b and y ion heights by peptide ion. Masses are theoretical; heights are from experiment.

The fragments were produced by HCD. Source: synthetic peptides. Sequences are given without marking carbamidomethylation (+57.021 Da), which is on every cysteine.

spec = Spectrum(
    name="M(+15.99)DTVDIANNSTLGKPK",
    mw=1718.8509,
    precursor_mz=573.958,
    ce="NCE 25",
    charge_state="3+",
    data={147.113: (2, "y1"), 244.166: (28, "y2"), 263.070: (63, "b2"), 322.211: (4, "y6 2+"), 364.117: (16, "b3"), 365.727: (4, "y7 2+"), 372.261: (3, "y3"), 422.748: (8, "y8 2+"), 429.282: (20, "y4"), 463.186: (6, "b4"), 479.769: (22, "y9 2+"), 515.288: (45, "y10 2+"), 542.366: (23, "y5"), 571.830: (34, "y11 2+"), 578.213: (15, "b5"), 629.344: (100, "y12 2+"), 643.414: (32, "y6"), 678.878: (72, "y13 2+"), 691.297: (16, "b6"), 729.402: (92, "y14 2+"), 730.446: (16, "y7"), 762.334: (8, "b7"), 786.915: (38, "y15 2+"), 844.489: (10, "y8"), 876.377: (6, "b8"), 958.532: (8, "y9"), 990.420: (1, "b9"), 1029.569: (5, "y10")}
)

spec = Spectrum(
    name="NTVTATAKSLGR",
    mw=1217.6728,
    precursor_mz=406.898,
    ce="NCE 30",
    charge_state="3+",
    data={175.119: (9, "y1"), 216.098: (14, "b2"), 232.140: (8, "y2"), 280.679: (8, "y5 2+"), 316.198: (5, "y6 2+"), 345.224: (9, "y3"), 366.722: (33, "y7 2+"), 402.240: (38, "y8 2+"), 432.257: (63, "y4"), 452.764: (100, "y9 2+"), 502.298: (29, "y10 2+"), 552.822: (5, "y11 2+"), 560.352: (30, "y5"), 631.389: (32, "y6"), 732.436: (29, "y7"), 803.473: (20, "y8"), 904.521: (14, "y9")}
)

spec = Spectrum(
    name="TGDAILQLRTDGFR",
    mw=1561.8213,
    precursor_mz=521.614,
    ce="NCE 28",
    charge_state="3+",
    data={159.076: (25, "b2"), 175.119: (2, "y1"), 274.103: (26, "b3"), 345.140: (15, "b4"), 376.196: (2, "y6 2+"), 379.209: (10, "y3"), 432.738: (5, "y7 2+"), 458.225: (4, "b5"), 496.767: (17, "y8 2+"), 553.309: (82, "y9 2+"), 595.283: (2, "y5"), 609.851: (58, "y10 2+"), 645.370: (65, "y11 2+"), 694.862: (1, "b13 2+"), 702.883: (100, "y12 2+"), 731.394: (75, "y13 2+")}
)

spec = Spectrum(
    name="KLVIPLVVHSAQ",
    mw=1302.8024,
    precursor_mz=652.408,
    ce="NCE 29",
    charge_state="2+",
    data={147.076: (45, "y1"), 218.114: (9, "y2"), 242.186: (14, "b2"), 305.146: (4, "y3"), 341.255: (22, "b3"), 425.743: (6, "y8 2+"), 442.204: (26, "y4"), 454.339: (58, "b4"), 500.339: (8, "b9 2+"), 541.273: (11, "y5"), 543.855: (12, "b10 2+"), 551.392: (1, "b5"), 579.374: (11, "b11 2+"), 640.341: (5, "y6"), 664.476: (1, "b6"), 753.425: (3, "y7"), 763.544: (5, "b7"), 850.478: (100, "y8"), 862.612: (9, "b8"), 963.562: (18, "y9"), 999.671: (4, "b9"), 1062.631: (20, "y10"), 1175.715: (8, "y11")}
)

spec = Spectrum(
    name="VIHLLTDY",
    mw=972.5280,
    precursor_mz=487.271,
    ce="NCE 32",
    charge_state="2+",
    data={182.081: (100, "y1"), 213.160: (1, "b2"), 297.108: (26, "y2"), 350.219: (78, "b3"), 463.303: (46, "b4"), 576.387: (23, "b5"), 677.434: (6, "b6"), 761.383: (2, "y6"), 792.461: (14, "b7")}
)

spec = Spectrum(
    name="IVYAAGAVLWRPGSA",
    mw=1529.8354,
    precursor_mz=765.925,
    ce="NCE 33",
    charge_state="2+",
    data={213.160: (51, "b2"), 331.161: (27, "y4"), 376.223: (33, "b3"), 487.262: (23, "y5"), 646.356: (18, "b7"), 673.342: (38, "y6"), 786.426: (52, "y7"), 885.494: (33, "y8"), 956.531: (20, "y9"), 1013.553: (100, "y10"), 1084.590: (72, "y11"), 1155.627: (45, "y12"), 1200.689: (17, "b11"), 1318.690: (41, "y13")}
)

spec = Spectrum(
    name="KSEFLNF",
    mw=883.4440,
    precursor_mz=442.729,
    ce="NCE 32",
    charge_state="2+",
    data={166.086: (87, "y1"), 216.134: (11, "b2"), 280.129: (16, "y2"), 345.177: (23, "b3"), 492.245: (100, "b4"), 605.329: (30, "b5"), 719.372: (9, "b6")}
)

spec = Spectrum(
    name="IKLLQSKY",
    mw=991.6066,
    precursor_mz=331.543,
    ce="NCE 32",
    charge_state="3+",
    data={182.081: (78, "y1"), 199.108: (13, "y3 2+"), 242.186: (100, "b2"), 310.176: (83, "y2"), 355.270: (86, "b3"), 397.208: (95, "y3"), 525.267: (24, "y4"), 638.351: (40, "y5"), 751.435: (26, "y6")}
)

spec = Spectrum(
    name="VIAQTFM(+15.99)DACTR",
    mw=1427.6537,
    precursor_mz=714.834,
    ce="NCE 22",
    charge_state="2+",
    data={175.119: (5, "y1"), 213.160: (51, "b2"), 276.167: (8, "y2"), 284.197: (18, "b3"), 412.255: (18, "b4"), 436.197: (14, "y3"), 507.234: (11, "y4"), 509.210: (7, "y8 2+"), 513.303: (13, "b5"), 573.239: (33, "y9 2+"), 608.758: (100, "y10 2+"), 622.261: (18, "y5"), 660.372: (5, "b6"), 665.300: (15, "y11 2+"), 769.297: (29, "y6"), 807.407: (3, "b7"), 916.365: (55, "y7"), 922.434: (4, "b8"), 993.471: (4, "b9"), 1017.413: (83, "y8"), 1145.471: (26, "y9"), 1153.502: (4, "b10"), 1216.509: (62, "y10"), 1329.593: (2, "y11")}
)

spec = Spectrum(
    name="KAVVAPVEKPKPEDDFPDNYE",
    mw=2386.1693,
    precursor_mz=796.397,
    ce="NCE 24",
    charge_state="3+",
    data={148.060: (14, "y1"), 200.139: (7, "b2"), 299.208: (9, "b3"), 311.124: (50, "y2"), 398.276: (13, "b4"), 425.167: (4, "y3"), 469.313: (30, "b5"), 540.194: (4, "y4"), 574.364: (5, "b11 2+"), 637.246: (64, "y5"), 665.434: (3, "b7"), 733.310: (4, "y12 2+"), 744.925: (5, "b14 2+"), 784.315: (10, "y6"), 794.477: (8, "b8"), 802.438: (15, "b15 2+"), 875.972: (100, "b16 2+"), 922.572: (4, "b9"), 924.499: (15, "b17 2+"), 959.939: (5, "y16 2+"), 982.012: (16, "b18 2+"), 995.457: (5, "y17 2+"), 1039.034: (62, "b19 2+"), 1044.992: (4, "y18 2+"), 1094.526: (6, "y19 2+"), 1120.565: (5, "b20 2+"), 1130.044: (13, "y20 2+")}
)

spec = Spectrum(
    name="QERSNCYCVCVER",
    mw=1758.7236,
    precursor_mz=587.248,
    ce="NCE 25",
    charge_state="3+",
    data={175.119: (8, "y1"), 258.108: (2, "b2"), 282.134: (10, "y4 2+"), 304.162: (11, "y2"), 308.146: (9, "b5 2+"), 331.668: (9, "y5 2+"), 388.161: (26, "b6 2+"), 403.230: (17, "y3"), 411.683: (13, "y6 2+"), 414.210: (2, "b3"), 469.693: (14, "b7 2+"), 493.215: (6, "y7 2+"), 501.242: (1, "b4"), 549.708: (17, "b8 2+"), 563.261: (100, "y4"), 573.230: (4, "y8 2+"), 599.242: (5, "b9 2+"), 615.284: (10, "b5"), 662.329: (84, "y5"), 679.258: (2, "b10 2+"), 751.818: (8, "y11 2+"), 775.315: (27, "b6"), 816.340: (8, "y12 2+"), 822.360: (92, "y6"), 938.378: (19, "b7"), 985.423: (17, "y7"), 1098.409: (8, "b8"), 1197.478: (3, "b9")}
)